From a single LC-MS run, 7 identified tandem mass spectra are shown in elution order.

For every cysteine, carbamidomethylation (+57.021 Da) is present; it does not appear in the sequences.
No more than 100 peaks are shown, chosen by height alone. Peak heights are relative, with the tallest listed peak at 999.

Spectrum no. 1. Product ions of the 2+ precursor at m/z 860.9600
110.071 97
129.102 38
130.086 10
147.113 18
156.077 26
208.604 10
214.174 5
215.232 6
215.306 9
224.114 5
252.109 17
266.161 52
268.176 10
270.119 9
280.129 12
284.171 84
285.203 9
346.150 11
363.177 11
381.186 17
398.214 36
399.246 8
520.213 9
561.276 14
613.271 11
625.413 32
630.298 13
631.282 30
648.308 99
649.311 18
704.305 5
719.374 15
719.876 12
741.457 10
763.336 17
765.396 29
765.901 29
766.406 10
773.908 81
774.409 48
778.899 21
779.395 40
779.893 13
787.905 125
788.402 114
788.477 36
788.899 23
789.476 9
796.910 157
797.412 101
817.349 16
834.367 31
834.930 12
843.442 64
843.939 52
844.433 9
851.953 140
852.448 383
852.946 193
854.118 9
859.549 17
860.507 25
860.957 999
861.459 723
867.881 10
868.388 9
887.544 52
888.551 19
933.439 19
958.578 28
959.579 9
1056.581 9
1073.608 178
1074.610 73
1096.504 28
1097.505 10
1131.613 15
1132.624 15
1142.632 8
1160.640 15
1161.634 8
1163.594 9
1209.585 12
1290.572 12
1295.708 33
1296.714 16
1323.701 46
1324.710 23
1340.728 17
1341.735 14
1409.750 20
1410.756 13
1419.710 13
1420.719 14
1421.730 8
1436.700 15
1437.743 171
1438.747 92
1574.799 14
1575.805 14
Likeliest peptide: KRNLLYVADSYNHK (confident, 99%)
Bonds covered: 13 of 13 | Species: Homo sapiens
Fragment ions: 147.11 -> y_1 | 284.17 -> y_2 | 398.21 -> y_3 | 561.28 -> y_4 | 648.31 -> y_5 | 763.34 -> y_6 | 834.37 -> y_7 | 933.44 -> y_8 | 1096.50 -> y_9 | 1209.59 -> y_10 | 796.91 -> y_13++ | 285.20 -> b_2 | 399.25 -> b_3 | 625.41 -> b_5 | 788.48 -> b_6 | 887.54 -> b_7 | 958.58 -> b_8 | 1073.61 -> b_9 | 1160.64 -> b_10 | 1323.70 -> b_11 | 1437.74 -> b_12 | 719.37 -> b_12++ | 1574.80 -> b_13 | 787.91 -> b_13++ | 129.10 -> y_1-H2O | 130.09 -> y_1-NH3 | 266.16 -> y_2-H2O | 381.19 -> y_3-NH3 | 630.30 -> y_5-H2O | 631.28 -> y_5-NH3 | 817.35 -> y_7-NH3 | 268.18 -> b_2-NH3 | 1056.58 -> b_9-NH3 | 1142.63 -> b_10-H2O | 1420.72 -> b_12-NH3 | 778.90 -> b_13-H2O++ | 779.40 -> b_13-NH3++ | 859.55 -> a_7 | 1295.71 -> a_11 | 1409.75 -> a_12 | 851.95 -> precursor-H2O++ | 852.45 -> precursor-NH3++ | 860.96 -> precursor++ | 224.11 -> int. NH-CO | 252.11 -> int. NH | 110.07 -> imm(H) | 649.31 -> y_5 M+1 | 719.88 -> b_12++ M+1 | 779.89 -> b_13-NH3++ M+1 | 788.40 -> b_13++ M+1 | 788.90 -> b_13++ M+2 | 789.48 -> b_6 M+1 | 797.41 -> y_13++ M+1 | 852.95 -> precursor-NH3++ M+1 | 861.46 -> precursor++ M+1 | 888.55 -> b_7 M+1 | 959.58 -> b_8 M+1 | 1074.61 -> b_9 M+1 | 1097.51 -> y_9 M+1 | 1161.63 -> b_10 M+1 | 1296.71 -> a_11 M+1 | 1324.71 -> b_11 M+1 | 1410.76 -> a_12 M+1 | 1421.73 -> b_12-NH3 M+1 | 1438.75 -> b_12 M+1 | 1575.81 -> b_13 M+1

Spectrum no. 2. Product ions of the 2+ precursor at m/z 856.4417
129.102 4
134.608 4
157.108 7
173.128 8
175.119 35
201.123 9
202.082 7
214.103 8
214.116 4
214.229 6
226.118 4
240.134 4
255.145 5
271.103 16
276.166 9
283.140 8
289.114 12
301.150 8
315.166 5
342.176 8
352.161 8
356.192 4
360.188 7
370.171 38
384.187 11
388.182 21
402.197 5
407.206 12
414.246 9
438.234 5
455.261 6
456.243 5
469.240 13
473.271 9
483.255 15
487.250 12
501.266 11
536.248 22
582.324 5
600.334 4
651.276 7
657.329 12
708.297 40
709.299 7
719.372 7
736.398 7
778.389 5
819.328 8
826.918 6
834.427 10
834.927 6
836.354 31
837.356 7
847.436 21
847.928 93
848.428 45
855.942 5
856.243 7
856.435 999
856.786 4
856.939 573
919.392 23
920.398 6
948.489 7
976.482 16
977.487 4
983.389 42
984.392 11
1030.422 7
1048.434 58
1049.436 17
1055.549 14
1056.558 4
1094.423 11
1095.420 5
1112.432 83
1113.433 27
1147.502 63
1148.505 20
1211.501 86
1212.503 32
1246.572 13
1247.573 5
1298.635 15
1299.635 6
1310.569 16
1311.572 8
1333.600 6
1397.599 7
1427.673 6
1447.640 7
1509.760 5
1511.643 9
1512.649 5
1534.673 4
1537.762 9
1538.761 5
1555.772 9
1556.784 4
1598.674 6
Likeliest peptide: RKEGGEGYVPTSYLR (confident, 99%)
Bonds covered: 6 of 14 | Species: Homo sapiens
Fragment ions: 175.12 -> y_1 | 736.40 -> y_6 | 1055.55 -> y_9 | 1298.64 -> y_12 | 1427.67 -> y_13 | 1555.77 -> y_14 | 778.39 -> y_14++ | 414.25 -> b_3 | 657.33 -> b_6 | 976.48 -> b_9 | 1537.76 -> b_14 | 157.11 -> y_1-H2O | 719.37 -> y_6-NH3 | 948.49 -> a_9 | 1509.76 -> a_14 | 847.44 -> precursor-H2O++ | 847.93 -> precursor-NH3++ | 856.44 -> precursor++ | 848.43 -> precursor-NH3++ M+1 | 856.94 -> precursor++ M+1 | 977.49 -> b_9 M+1 | 1056.56 -> y_9 M+1 | 1299.64 -> y_12 M+1 | 1538.76 -> b_14 M+1 | 1556.78 -> y_14 M+1
Probable second peptide in the scan: ISGGSVVEM[Oxidation]QGDEMTR (2+), giving 201.12 -> b_2 | 276.17 -> y_2 | 315.17 -> b_4 | 402.20 -> b_5 | 407.21 -> y_3 | 501.27 -> b_6 | 536.25 -> y_4 | 600.33 -> b_7 | 651.28 -> y_5 | 708.30 -> y_6 | 836.35 -> y_7 | 983.39 -> y_8 | 1112.43 -> y_9 | 1211.50 -> y_10 | 1310.57 -> y_11 | 1397.60 -> y_12 | 1511.64 -> y_14 | 1598.67 -> y_15

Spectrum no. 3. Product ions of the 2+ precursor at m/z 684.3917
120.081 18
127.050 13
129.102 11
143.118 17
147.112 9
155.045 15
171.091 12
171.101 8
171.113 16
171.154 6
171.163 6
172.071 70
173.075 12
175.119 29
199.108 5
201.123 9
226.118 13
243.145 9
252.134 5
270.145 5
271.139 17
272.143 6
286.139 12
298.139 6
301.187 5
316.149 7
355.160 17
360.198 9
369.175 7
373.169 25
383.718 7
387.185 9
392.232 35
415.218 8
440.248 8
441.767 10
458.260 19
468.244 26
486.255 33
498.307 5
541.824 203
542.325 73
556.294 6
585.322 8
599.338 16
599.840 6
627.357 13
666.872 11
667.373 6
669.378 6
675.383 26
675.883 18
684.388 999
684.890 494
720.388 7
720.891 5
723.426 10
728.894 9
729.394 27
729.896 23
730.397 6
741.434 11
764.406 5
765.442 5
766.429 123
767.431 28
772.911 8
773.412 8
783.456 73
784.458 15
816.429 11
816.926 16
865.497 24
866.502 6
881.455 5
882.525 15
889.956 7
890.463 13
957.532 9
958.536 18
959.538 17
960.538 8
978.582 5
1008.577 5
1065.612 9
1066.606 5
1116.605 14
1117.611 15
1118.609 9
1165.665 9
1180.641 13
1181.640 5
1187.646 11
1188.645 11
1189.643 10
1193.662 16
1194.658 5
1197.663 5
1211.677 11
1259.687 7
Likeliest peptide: AVDSLVPIGRGQR (confident, 99%)
Bonds covered: 8 of 12 | Species: Homo sapiens
Fragment ions: 175.12 -> y_1 | 360.20 -> y_3 | 783.46 -> y_7 | 392.23 -> y_7++ | 882.53 -> y_8 | 441.77 -> y_8++ | 498.31 -> y_9++ | 541.82 -> y_10++ | 1197.66 -> y_11 | 599.34 -> y_11++ | 171.11 -> b_2 | 286.14 -> b_3 | 373.17 -> b_4 | 486.26 -> b_5 | 585.32 -> b_6 | 1008.58 -> b_10 | 1065.61 -> b_11 | 1193.66 -> b_12 | 556.29 -> y_5-NH3 | 669.38 -> y_6-NH3 | 766.43 -> y_7-NH3 | 383.72 -> y_7-NH3++ | 865.50 -> y_8-NH3 | 978.58 -> y_9-NH3 | 1180.64 -> y_11-NH3 | 355.16 -> b_4-H2O | 468.24 -> b_5-H2O | 143.12 -> a_2 | 458.26 -> a_5 | 1165.67 -> a_12 | 675.38 -> precursor-H2O++ | 684.39 -> precursor++ | 201.12 -> int. SL | 298.14 -> int. DSL-H2O | 316.15 -> int. DSL | 415.22 -> int. VDSL | 542.33 -> y_10++ M+1 | 599.84 -> y_11++ M+1 | 675.88 -> precursor-H2O++ M+1 | 684.89 -> precursor++ M+1 | 767.43 -> y_7-NH3 M+1 | 784.46 -> y_7 M+1 | 866.50 -> y_8-NH3 M+1 | 1066.61 -> b_11 M+1 | 1181.64 -> y_11-NH3 M+1 | 1194.66 -> b_12 M+1

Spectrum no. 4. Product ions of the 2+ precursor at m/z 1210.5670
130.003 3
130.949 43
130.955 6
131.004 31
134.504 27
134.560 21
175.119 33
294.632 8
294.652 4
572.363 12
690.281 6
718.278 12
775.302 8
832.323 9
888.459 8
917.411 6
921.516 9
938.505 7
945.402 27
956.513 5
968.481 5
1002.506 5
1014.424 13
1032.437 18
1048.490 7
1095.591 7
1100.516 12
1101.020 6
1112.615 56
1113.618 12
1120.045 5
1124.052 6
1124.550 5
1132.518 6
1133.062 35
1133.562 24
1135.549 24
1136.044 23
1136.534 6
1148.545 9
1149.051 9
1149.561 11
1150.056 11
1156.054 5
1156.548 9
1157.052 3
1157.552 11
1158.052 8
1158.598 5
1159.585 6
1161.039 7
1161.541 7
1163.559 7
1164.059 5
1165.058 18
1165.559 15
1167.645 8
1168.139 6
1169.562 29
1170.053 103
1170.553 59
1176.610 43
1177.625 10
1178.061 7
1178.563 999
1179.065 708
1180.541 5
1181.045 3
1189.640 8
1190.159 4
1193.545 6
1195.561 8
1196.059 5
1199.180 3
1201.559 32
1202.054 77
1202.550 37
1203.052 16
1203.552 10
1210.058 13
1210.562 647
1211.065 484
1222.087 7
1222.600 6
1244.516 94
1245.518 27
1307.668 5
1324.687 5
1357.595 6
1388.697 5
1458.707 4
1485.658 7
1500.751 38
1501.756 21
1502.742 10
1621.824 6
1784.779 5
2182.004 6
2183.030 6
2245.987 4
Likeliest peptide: IFCCHGGLSPDLQSM[Oxidation]EQIRR (fairly confident, 90%)
Bonds covered: 10 of 19
Fragment ions: 175.12 -> y_1 | 572.36 -> y_4 | 1176.61 -> y_9 | 1388.70 -> y_11 | 718.28 -> b_5 | 775.30 -> b_6 | 832.32 -> b_7 | 945.40 -> b_8 | 1032.44 -> b_9 | 1244.52 -> b_11 | 1357.60 -> b_12 | 1485.66 -> b_13 | 1112.62 -> y_9-CH4SO | 1158.60 -> y_9-H2O | 1159.59 -> y_9-NH3 | 1324.69 -> y_11-CH4SO | 1458.71 -> y_12-NH3 | 1014.42 -> b_9-H2O | 1784.78 -> b_16-CH4SO | 2182.00 -> b_19-CH4SO | 690.28 -> a_5 | 917.41 -> a_8 | 1178.56 -> precursor-CH4SO++ | 1201.56 -> precursor-H2O++ | 1202.05 -> precursor-NH3++ | 1210.56 -> precursor++ | 1113.62 -> y_9-CH4SO M+1 | 1179.07 -> precursor-CH4SO++ M+1 | 1202.55 -> precursor-NH3++ M+1 | 1203.05 -> precursor-NH3++ M+2 | 1203.55 -> precursor-NH3++ M+3 | 1211.07 -> precursor++ M+1 | 1245.52 -> b_11 M+1

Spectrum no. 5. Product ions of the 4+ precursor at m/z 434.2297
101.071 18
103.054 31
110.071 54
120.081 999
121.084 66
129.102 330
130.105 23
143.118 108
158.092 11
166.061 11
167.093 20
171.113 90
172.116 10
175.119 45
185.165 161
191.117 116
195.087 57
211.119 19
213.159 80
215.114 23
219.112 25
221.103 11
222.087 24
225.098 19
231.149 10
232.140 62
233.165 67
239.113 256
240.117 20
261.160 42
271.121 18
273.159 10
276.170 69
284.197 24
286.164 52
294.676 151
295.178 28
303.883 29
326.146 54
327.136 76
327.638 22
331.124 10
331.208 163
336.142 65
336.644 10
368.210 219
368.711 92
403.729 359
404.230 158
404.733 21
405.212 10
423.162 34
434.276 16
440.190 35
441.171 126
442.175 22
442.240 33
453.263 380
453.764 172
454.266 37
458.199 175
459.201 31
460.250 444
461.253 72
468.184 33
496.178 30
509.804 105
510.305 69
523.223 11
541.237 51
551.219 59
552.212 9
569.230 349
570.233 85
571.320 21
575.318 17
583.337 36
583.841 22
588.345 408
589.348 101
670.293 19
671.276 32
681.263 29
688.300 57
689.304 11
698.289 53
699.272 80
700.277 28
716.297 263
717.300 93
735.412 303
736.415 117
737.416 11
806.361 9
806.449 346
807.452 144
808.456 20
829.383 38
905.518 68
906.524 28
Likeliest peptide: THSDQFLVAFKEVGR (confident, 99%)
Bonds covered: 13 of 14 | Species: Homo sapiens
Fragment ions: 175.12 -> y_1 | 232.14 -> y_2 | 331.21 -> y_3 | 460.25 -> y_4 | 588.35 -> y_5 | 294.68 -> y_5++ | 735.41 -> y_6 | 368.21 -> y_6++ | 806.45 -> y_7 | 403.73 -> y_7++ | 905.52 -> y_8 | 453.26 -> y_8++ | 509.80 -> y_9++ | 583.34 -> y_10++ | 239.11 -> b_2 | 326.15 -> b_3 | 441.17 -> b_4 | 569.23 -> b_5 | 716.30 -> b_6 | 829.38 -> b_7 | 158.09 -> y_1-NH3 | 215.11 -> y_2-NH3 | 442.24 -> y_4-H2O | 571.32 -> y_5-NH3 | 286.16 -> y_5-NH3++ | 221.10 -> b_2-H2O | 423.16 -> b_4-H2O | 551.22 -> b_5-H2O | 698.29 -> b_6-H2O | 699.27 -> b_6-NH3 | 211.12 -> a_2 | 541.24 -> a_5 | 688.30 -> a_6 | 143.12 -> int. VA-CO | 171.11 -> int. VA | 185.17 -> int. LV-CO | 191.12 -> int. AF-CO | 213.16 -> int. LV | 219.11 -> int. AF | 225.10 -> int. HS | 233.17 -> int. FL-CO | 261.16 -> int. FL | 276.17 -> int. FK | 284.20 -> int. LVA | 331.12 -> int. SDQ | 405.21 -> int. FKE | 468.18 -> int. HSDQ | 101.07 -> imm(Q) | 110.07 -> imm(H) | 120.08 -> imm(F) | 121.08 -> imm(F) M+1 | 172.12 -> int. VA M+1 | 240.12 -> b_2 M+1 | 295.18 -> y_5++ M+1 | 368.71 -> y_6++ M+1 | 404.23 -> y_7++ M+1 | 404.73 -> y_7++ M+2 | 442.18 -> b_4 M+1 | 453.76 -> y_8++ M+1 | 454.27 -> y_8++ M+2 | 461.25 -> y_4 M+1 | 510.31 -> y_9++ M+1 | 570.23 -> b_5 M+1 | 583.84 -> y_10++ M+1 | 589.35 -> y_5 M+1 | 689.30 -> a_6 M+1 | 700.28 -> b_6-NH3 M+1 | 717.30 -> b_6 M+1 | 736.42 -> y_6 M+1 | 737.42 -> y_6 M+2 | 807.45 -> y_7 M+1 | 808.46 -> y_7 M+2 | 906.52 -> y_8 M+1

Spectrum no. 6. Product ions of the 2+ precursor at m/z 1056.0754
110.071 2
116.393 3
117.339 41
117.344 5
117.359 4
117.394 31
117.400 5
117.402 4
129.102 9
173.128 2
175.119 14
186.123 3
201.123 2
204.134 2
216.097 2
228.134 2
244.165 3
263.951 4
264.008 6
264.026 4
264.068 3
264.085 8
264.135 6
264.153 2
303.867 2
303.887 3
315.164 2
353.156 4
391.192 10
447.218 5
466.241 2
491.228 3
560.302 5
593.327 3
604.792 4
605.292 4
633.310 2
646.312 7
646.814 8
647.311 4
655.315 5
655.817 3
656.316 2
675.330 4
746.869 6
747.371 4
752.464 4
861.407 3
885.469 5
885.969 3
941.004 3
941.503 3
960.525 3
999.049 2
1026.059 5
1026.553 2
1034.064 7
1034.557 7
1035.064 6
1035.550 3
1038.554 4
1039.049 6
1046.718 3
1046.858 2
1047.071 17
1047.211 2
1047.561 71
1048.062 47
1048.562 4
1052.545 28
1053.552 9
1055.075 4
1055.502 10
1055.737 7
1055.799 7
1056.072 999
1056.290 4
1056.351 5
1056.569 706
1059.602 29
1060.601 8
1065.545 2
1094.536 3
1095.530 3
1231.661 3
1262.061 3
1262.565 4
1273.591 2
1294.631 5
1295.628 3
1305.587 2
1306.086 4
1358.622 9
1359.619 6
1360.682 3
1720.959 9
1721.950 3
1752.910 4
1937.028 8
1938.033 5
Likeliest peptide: NVKGPVREGDVLTLLESER (confident, 99%)
Bonds covered: 9 of 18 | Species: Homo sapiens
Fragment ions: 175.12 -> y_1 | 391.19 -> y_3 | 633.31 -> y_5 | 960.53 -> y_8 | 1059.60 -> y_9 | 1231.66 -> y_11 | 1360.68 -> y_12 | 885.47 -> y_16++ | 999.05 -> y_18++ | 1052.55 -> b_10 | 1720.96 -> b_16 | 1937.03 -> b_18 | 1752.91 -> y_16-NH3 | 941.00 -> y_17-NH3++ | 186.12 -> a_2 | 1047.07 -> precursor-H2O++ | 1047.56 -> precursor-NH3++ | 1056.07 -> precursor++ | 885.97 -> y_16++ M+1 | 941.50 -> y_17-NH3++ M+1 | 1048.06 -> precursor-NH3++ M+1 | 1048.56 -> precursor-NH3++ M+2 | 1053.55 -> b_10 M+1 | 1056.57 -> precursor++ M+1 | 1060.60 -> y_9 M+1 | 1721.95 -> b_16 M+1 | 1938.03 -> b_18 M+1

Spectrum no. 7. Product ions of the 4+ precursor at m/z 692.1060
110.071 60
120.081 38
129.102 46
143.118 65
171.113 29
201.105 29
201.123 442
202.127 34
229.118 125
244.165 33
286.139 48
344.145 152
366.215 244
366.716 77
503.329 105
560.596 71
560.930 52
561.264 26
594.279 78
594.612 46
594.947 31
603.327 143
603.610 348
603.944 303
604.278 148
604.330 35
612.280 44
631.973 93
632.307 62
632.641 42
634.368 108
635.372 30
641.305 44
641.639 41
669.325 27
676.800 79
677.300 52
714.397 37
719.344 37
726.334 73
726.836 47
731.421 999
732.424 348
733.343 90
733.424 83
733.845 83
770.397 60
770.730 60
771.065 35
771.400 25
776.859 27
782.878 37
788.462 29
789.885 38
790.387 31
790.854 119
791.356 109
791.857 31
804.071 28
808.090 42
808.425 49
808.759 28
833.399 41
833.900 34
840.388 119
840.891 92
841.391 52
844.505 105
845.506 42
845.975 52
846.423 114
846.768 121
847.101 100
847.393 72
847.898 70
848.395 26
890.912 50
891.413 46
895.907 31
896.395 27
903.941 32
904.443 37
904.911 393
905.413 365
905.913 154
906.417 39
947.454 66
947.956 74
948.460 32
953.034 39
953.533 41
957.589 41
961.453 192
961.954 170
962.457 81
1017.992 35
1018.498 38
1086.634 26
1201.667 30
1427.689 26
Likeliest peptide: DLDIFDRVGHSTAHDEIIPMSIRK (confident, 99%)
Bonds covered: 11 of 23 | Species: Homo sapiens
Fragment ions: 503.33 -> y_4 | 634.37 -> y_5 | 731.42 -> y_6 | 366.22 -> y_6++ | 844.51 -> y_7 | 957.59 -> y_8 | 1086.63 -> y_9 | 1201.67 -> y_10 | 770.40 -> y_20+++ | 808.09 -> y_21+++ | 229.12 -> b_2 | 344.15 -> b_3 | 1427.69 -> b_13 | 782.88 -> b_14++ | 840.39 -> b_15++ | 560.60 -> b_15+++ | 904.91 -> b_16++ | 603.61 -> b_16+++ | 961.45 -> b_17++ | 641.31 -> b_17+++ | 1017.99 -> b_18++ | 129.10 -> y_1-H2O | 714.40 -> y_6-NH3 | 895.91 -> b_16-H2O++ | 896.40 -> b_16-NH3++ | 201.12 -> a_2 | 110.07 -> imm(H) | 120.08 -> imm(F) | 202.13 -> a_2 M+1 | 366.72 -> y_6++ M+1 | 560.93 -> b_15+++ M+1 | 561.26 -> b_15+++ M+2 | 603.94 -> b_16+++ M+1 | 604.28 -> b_16+++ M+2 | 635.37 -> y_5 M+1 | 641.64 -> b_17+++ M+1 | 732.42 -> y_6 M+1 | 733.42 -> y_6 M+2 | 770.73 -> y_20+++ M+1 | 771.07 -> y_20+++ M+2 | 771.40 -> y_20+++ M+3 | 808.43 -> y_21+++ M+1 | 808.76 -> y_21+++ M+2 | 840.89 -> b_15++ M+1 | 841.39 -> b_15++ M+2 | 845.51 -> y_7 M+1 | 905.41 -> b_16++ M+1 | 905.91 -> b_16++ M+2 | 906.42 -> b_16++ M+3 | 961.95 -> b_17++ M+1 | 962.46 -> b_17++ M+2 | 1018.50 -> b_18++ M+1

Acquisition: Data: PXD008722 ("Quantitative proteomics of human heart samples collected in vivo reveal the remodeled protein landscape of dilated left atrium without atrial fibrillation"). The biological source of the sample is Homo sapiens. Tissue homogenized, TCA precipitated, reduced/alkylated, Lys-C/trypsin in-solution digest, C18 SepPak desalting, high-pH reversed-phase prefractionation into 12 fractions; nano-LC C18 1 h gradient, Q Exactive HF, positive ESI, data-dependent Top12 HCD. Sample details: material: right atrium biopsy; clinical group: mitral valve regurgitation; fraction: 2. The digestion used trypsin. Peptide fragmentation: HCD.